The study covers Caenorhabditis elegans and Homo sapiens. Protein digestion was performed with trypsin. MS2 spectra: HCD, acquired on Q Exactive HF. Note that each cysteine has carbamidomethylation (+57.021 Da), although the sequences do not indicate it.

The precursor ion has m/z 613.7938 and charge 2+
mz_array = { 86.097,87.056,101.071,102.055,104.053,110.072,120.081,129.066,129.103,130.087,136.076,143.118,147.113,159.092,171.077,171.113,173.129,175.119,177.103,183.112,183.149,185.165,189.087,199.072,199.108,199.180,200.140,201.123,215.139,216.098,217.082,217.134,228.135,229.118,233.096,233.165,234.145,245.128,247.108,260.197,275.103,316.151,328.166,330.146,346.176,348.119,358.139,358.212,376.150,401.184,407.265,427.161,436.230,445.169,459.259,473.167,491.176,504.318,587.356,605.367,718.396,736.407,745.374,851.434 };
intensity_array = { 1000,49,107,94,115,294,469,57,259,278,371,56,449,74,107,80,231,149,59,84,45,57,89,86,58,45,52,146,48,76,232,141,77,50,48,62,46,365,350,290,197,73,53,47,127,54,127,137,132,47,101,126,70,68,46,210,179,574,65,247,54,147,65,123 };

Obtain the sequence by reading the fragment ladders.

Since the precursor at m/z 613.7938 has charge 2+, its neutral mass is 1225.573 Da.

y series from the C-terminal end, starting value H2O + H+ (19.018):
y1 147.113: +128.095 = K
y2 260.197: +113.084 = L/I
y3 407.265: +147.068 = F
y4 504.318: +97.053 = P
y5 605.367: +101.049 = T
y6 736.407: +131.040 = M
y7 851.434: +115.027 = D
From the end of the y ladder to the whole peptide (MH+): 375.15 = a gap of unknown composition

b-ion ladder, read starting at the N-terminus, from a single proton (1.007):
b 275.103: +274.096 = a gap of unknown composition
b 376.150: +101.047 = T
b 491.176: +115.026 = D

Sequence with mass gaps: [274.096 Da]TDMTPFLK. Mass does not tell L from I, so L stands for either.

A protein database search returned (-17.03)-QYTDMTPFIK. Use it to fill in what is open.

The gap of 274.096 is (-17.03)-QY, calculated 274.095.
Whole peptide: calculated 1225.569 Da, measured 1225.573.

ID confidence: high, 99%
What each peak is:
mz,ion
86.097,imm. L/I
101.071,imm. Q
104.053,imm. M
120.081,imm. F
129.103,y1-18
130.087,y1-17
136.076,imm. Y
147.113,y1
171.113,int TP-28
189.087,int TD-28
199.072,int TD-18
199.108,int TP
217.082,int TD
217.134,int PF-28
233.096,int MT
245.128,int PF
247.108,a2
260.197,y2
275.103,b2
328.166,int TPF-18
330.146,int MTP
346.176,int TPF
358.139,b3-18
358.212,int PFI
376.150,b3
407.265,y3
459.259,int TPFI
473.167,b4-18
491.176,b4
504.318,y4
587.356,y5-18
605.367,y5
718.396,y6-18
736.407,y6
851.434,y7